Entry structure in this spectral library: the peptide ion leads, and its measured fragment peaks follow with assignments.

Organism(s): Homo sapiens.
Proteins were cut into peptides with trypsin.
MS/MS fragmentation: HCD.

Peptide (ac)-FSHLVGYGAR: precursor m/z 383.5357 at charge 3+
```
110.072 , 313 (imm. H)
116.984 , 279
120.082 , 384 (imm. F)
129.103 , 257
134.097 , 34
134.994 , 162
136.076 , 386 (imm. Y)
157.134 , 74
158.093 , 123 (y1-NH3)
162.092 , 167 (a1)
175.120 , 547 (y1)
177.005 , 109
185.166 , 32
193.098 , 102
200.141 , 35
223.157 , 31
225.099 , 136 (internal SH)
235.083 , 32
241.098 , 110
259.109 , 89 (b2-H2O)
264.136 , 33 (b4^2+)
267.117 , 80
271.179 , 67
286.152 , 97 (y3-NH3)
288.204 , 498
299.673 , 88
303.179 , 417 (y3)
319.013 , 31
330.954 , 64
337.191 , 33
338.184 , 86 (internal SHL)
355.201 , 67
371.080 , 63
378.157 , 96
389.251 , 197
392.015 , 310
396.169 , 553 (b3-H2O)
414.179 , 327 (b3)
420.010 , 200
435.174 , 34
453.174 , 31
454.231 , 94
466.243 , 171 (y4)
469.161 , 194
478.166 , 975
506.241 , 89 (y5-NH3)
509.253 , 33 (b4-H2O)
523.265 , 999 (y5)
527.264 , 131 (b4)
536.322 , 335
539.084 , 81
551.367 , 40
582.143 , 36
608.167 , 59
613.040 , 65
617.346 , 52
622.335 , 196 (y6)
624.101 , 85
635.352 , 80
640.135 , 78
650.442 , 62
653.373 , 63
668.129 , 180
735.416 , 140 (y7)
```
Match probability: 0.99

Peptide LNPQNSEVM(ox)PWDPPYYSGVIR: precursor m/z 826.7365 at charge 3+
```
129.103 , 29
130.066 , 22
136.077 , 23 (imm. Y)
159.093 , 28 (imm. W)
175.120 , 61 (y1)
183.114 , 23
199.109 , 25
211.109 , 23 (b2-NH3)
226.120 , 116 (internal PQ)
228.135 , 71 (b2)
233.131 , 30
256.146 , 70 (internal PW-CO)
272.141 , 25
284.141 , 59 (internal PW)
300.136 , 48
340.130 , 28
340.164 , 79 (internal NPQ)
399.168 , 244 (internal PWD)
415.163 , 153
427.194 , 26 (internal PQNS)
453.216 , 22
462.258 , 21
477.760 , 104 (y8^2+)
526.286 , 880 (y9^2+)
531.332 , 91 (y5)
533.285 , 21
534.281 , 30
546.207 , 75 (internal M(ox)PWD)
556.240 , 59 (internal PQNSE)
637.294 , 28 (b6-NH3)
655.308 , 106 (internal PQNSEV)
694.401 , 99 (y6)
725.369 , 27 (y12^2+)
732.352 , 21
733.359 , 77
766.339 , 50 (b7-NH3)
783.363 , 29 (b7)
786.346 , 30
799.397 , 24
802.345 , 61
804.431 , 66
808.433 , 25
846.389 , 26
846.727 , 53
857.459 , 85 (y7)
865.411 , 66 (b8-NH3)
867.722 , 52
882.432 , 89 (b8)
902.073 , 27
935.477 , 52
954.510 , 323 (y8)
996.463 , 30
1004.545 , 166
1005.561 , 85
1012.447 , 30 (b9-NH3)
1013.466 , 55 (y17^2+)
1029.481 , 69 (b9)
1049.549 , 21
1051.563 , 999 (y9)
1091.591 , 100
1166.581 , 147 (y10)
1200.493 , 23
1449.723 , 23 (y12)
1465.719 , 24
```
Match probability: 0.99

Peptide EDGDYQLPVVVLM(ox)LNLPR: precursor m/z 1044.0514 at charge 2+
```
136.076 , 143 (imm. Y)
175.120 , 26 (y1)
197.130 , 41 (internal PV)
272.173 , 115 (y2)
284.089 , 34 (b3-H2O)
288.083 , 46 (internal DGD)
292.131 , 148 (internal YQ)
296.199 , 32 (internal PVV)
336.120 , 24 (internal GDY)
343.236 , 25
353.111 , 42
371.231 , 28
385.259 , 39 (y3)
399.117 , 195 (b4-H2O)
405.216 , 33 (internal YQL)
417.127 , 70 (b4)
451.148 , 36 (internal DGDY)
485.192 , 38
499.302 , 62 (y4)
512.204 , 28
516.176 , 27
517.158 , 25
528.159 , 42
530.213 , 37
534.186 , 93
535.180 , 38
552.195 , 43 (a5)
562.180 , 124 (b5-H2O)
577.264 , 27
579.210 , 83
580.195 , 69 (b5)
597.222 , 39
612.382 , 61 (y5)
633.887 , 33 (y11^2+)
672.227 , 31
675.265 , 26
690.241 , 79 (b6-H2O)
691.231 , 66 (b6-NH3)
692.300 , 48
693.285 , 28
695.422 , 30 (y6-CH4SO)
708.251 , 134 (b6)
759.426 , 52 (y6)
776.316 , 36
785.314 , 26
793.344 , 42 (a7)
803.329 , 135 (b7-H2O)
804.316 , 89 (b7-NH3)
808.509 , 59 (y7-CH4SO)
821.336 , 183 (b7)
872.509 , 130 (y7)
907.583 , 75 (y8-CH4SO)
971.575 , 160 (y8)
973.573 , 26
1006.642 , 66 (y9-CH4SO)
1069.392 , 28
1070.644 , 108 (y9)
1169.709 , 50 (y10)
1202.770 , 745 (y11-CH4SO)
1266.768 , 999 (y11)
1315.847 , 88 (y12-CH4SO)
1379.857 , 129 (y12)
1507.903 , 46 (y13)
1605.715 , 68
```
Match probability: 0.99

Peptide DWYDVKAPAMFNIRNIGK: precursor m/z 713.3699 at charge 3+
```
102.055 , 72
104.053 , 209 (imm. M)
110.071 , 104
120.080 , 443 (imm. F)
129.102 , 879 (y1-H2O)
130.064 , 122
130.086 , 156 (y1-NH3)
132.080 , 180
135.122 , 144
136.075 , 399 (imm. Y)
141.101 , 99 (internal AP-CO)
143.044 , 246
147.112 , 225 (y1)
153.132 , 56
155.117 , 66
159.091 , 137 (imm. W)
169.096 , 144 (internal AP)
169.133 , 66
186.123 , 71 (y2-H2O)
187.086 , 123
187.107 , 77 (y2-NH3)
200.139 , 62 (internal KA)
201.122 , 116
204.133 , 239 (y2)
228.133 , 108 (internal NI)
228.169 , 117 (internal VK)
240.097 , 82
258.107 , 87
274.117 , 999 (a2)
279.096 , 153 (internal YD)
284.101 , 272 (b2-H2O)
302.112 , 962 (b2)
357.175 , 53
378.164 , 63 (internal YDV)
396.222 , 60
414.233 , 149 (y4-NH3)
465.174 , 89 (b3)
481.282 , 74 (y8^2+)
533.186 , 100
559.285 , 58
577.294 , 141
580.201 , 214 (b4)
587.359 , 102 (y5)
612.995 , 130 (y16^3+)
630.844 , 363 (y11^2+)
666.362 , 305 (y12^2+)
675.021 , 89 (y17^3+)
679.264 , 65 (b5)
700.449 , 73 (y6)
730.410 , 296 (y13^2+)
779.942 , 145 (y14^2+)
814.487 , 165 (y7)
815.472 , 85
837.456 , 192 (y15^2+)
878.401 , 88 (b7)
889.975 , 58
918.987 , 192 (y16^2+)
944.492 , 57
961.553 , 180 (y8)
1092.592 , 81 (y9)
1132.584 , 60
1163.625 , 53 (y10)
1260.682 , 355 (y11)
1331.717 , 117 (y12)
```
Match probability: 0.99